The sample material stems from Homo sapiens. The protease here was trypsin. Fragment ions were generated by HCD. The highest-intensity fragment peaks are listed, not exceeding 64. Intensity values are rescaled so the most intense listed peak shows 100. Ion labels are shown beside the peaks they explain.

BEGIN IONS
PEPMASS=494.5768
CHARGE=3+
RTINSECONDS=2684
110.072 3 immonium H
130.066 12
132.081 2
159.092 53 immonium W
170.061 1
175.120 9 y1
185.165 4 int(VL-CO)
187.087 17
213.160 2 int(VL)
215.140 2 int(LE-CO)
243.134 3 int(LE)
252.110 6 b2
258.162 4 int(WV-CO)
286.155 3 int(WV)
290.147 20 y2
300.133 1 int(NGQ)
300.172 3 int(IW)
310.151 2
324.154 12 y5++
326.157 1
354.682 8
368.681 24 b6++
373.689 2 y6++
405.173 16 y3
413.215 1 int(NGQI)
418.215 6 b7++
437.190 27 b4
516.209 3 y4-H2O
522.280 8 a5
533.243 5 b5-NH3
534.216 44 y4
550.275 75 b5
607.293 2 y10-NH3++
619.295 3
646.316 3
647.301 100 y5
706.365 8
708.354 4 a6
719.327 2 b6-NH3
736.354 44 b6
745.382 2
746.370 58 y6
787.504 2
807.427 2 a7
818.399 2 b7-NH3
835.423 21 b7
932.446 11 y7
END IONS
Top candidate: HNGQIWVLEN(+0.98)DR
Match probability: 0.99
PTMs: deamidation on N10; Mass error: +1.8 ppm; Cleavages seen: 9 of 11; From protein: Protein kinase C-binding protein NELL2 (NELL2, Q99435); Protein positions: 648-659; Organism: Homo sapiens; Precursor neutral mass: 1480.709 Da